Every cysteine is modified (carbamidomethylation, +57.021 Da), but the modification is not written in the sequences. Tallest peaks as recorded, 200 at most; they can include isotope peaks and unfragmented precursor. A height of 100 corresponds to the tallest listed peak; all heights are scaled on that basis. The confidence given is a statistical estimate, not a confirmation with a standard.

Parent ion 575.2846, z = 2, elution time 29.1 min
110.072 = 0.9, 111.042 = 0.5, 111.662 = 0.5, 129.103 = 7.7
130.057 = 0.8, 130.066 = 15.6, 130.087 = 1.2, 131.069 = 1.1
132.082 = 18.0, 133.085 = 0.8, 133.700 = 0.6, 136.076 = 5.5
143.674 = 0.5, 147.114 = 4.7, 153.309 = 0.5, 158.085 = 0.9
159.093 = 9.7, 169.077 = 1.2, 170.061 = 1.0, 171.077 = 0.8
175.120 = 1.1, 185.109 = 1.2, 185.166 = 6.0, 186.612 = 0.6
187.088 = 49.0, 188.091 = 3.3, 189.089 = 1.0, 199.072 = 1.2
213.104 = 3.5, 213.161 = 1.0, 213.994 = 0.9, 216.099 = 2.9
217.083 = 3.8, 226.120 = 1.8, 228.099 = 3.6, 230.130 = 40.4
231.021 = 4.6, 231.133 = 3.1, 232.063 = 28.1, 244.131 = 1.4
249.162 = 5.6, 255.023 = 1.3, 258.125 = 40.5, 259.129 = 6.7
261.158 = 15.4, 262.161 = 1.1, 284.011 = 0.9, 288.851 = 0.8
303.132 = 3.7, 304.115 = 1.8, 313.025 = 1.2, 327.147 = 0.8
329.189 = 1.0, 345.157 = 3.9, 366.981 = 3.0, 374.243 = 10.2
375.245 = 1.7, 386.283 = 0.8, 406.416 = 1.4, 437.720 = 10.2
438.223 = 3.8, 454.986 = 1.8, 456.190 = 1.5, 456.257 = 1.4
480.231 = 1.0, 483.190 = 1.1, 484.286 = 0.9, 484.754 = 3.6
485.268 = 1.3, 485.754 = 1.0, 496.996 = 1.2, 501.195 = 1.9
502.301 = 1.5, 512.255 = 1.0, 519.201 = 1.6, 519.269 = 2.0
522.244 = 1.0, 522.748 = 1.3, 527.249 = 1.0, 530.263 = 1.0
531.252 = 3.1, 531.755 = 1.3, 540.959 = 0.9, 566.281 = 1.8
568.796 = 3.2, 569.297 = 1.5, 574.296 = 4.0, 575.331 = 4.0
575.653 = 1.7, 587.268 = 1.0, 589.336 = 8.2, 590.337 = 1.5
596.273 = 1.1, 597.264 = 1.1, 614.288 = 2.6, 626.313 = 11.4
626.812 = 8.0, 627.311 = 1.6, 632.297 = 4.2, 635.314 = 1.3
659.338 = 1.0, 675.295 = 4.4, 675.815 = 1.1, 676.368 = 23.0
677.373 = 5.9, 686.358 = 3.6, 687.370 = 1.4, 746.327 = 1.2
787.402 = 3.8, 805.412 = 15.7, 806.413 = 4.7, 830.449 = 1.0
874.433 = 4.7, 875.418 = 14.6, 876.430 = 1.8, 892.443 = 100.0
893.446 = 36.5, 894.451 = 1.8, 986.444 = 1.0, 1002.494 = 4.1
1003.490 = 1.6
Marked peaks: 147.114 y1 | 261.158 y2 | 374.243 y3 | 502.301 y4 | 589.336 y5 | 676.368 y6 | 805.412 y7 | 892.443 y8 | 258.125 b2 | 345.157 b3 | 129.103 y1-H2O | 130.087 y1-NH3 | 244.131 y2-NH3 | 659.338 y6-NH3 | 787.402 y7-H2O | 874.433 y8-H2O | 875.418 y8-NH3 | 437.720 y8-H2O²⁺ | 531.252 y9-NH3²⁺ | 327.147 b3-H2O | 456.190 b4-H2O | 230.130 a2 | 566.281 precursor-H2O²⁺ | 189.089 internal SE-CO | 199.072 internal SE-H2O | 216.099 internal SQ | 217.083 internal SE | 303.132 internal SSQ | 304.115 internal SES | 159.093 immonium W | 231.133 a2 13C | 259.129 b2 13C | 262.161 y2 13C | 375.245 y3 13C | 438.223 y8-H2O²⁺ 13C | 531.755 y9-NH3²⁺ 13C | 590.337 y5 13C | 677.373 y6 13C | 806.413 y7 13C | 893.446 y8 13C | 894.451 y8 13C2
Hits:
  AWSESSQLNK [near certain]
Mods: none; Formula: C49H76N14O18; Precursor mass error: +7.3 ppm; Backbone bonds with an ion: 8 of 9; From protein: G2 and S phase-expressed protein 1 (GTSE1, Q9NYZ3); Residues: 436-445; Observed mass: 1148.555 Da; Residues the ladder does not order: A1-W2

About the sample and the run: Sample from Homo sapiens. Fragmented by HCD.